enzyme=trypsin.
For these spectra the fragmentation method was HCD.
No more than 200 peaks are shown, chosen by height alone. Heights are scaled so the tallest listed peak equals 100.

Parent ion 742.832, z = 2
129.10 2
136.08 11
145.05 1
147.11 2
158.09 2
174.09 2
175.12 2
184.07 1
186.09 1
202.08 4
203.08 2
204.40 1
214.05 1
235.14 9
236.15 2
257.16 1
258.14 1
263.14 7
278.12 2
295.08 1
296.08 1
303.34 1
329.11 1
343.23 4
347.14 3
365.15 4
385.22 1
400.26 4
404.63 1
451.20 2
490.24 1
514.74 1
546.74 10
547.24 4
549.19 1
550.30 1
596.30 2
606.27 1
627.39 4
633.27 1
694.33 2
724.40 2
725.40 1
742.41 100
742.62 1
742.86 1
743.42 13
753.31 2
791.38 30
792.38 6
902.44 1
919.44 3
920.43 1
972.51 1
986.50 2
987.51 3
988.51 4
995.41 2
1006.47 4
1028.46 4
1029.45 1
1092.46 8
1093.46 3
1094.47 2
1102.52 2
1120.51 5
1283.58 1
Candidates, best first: {"NSYNSQPGFNNSR": "near certain, 99%"}
PTMs: none | Theoretical neutral mass: 1483.6440 Da | Intensity explained: 27% | Backbone bonds with an ion: 8 of 12 | Precursor neutral mass: 1483.649 Da | Order not shown by the fragments: N1-S2, G8-F9, N10-S12
Labelled peaks:
791.38  y7+
136.08  imm(Y)
792.38  y7+ M+1
1120.51  y10+
365.15  b3+
202.08  b2+
1006.47  y9+
919.44  y8+
347.14  b3-H2O+
694.33  y6+
174.09  a2+
158.09  y1-NH3+
175.12  y1+
1283.58  y11+
184.07  b2-H2O+
490.24  y4+
549.19  b5-NH3+
920.43  y8+ M+1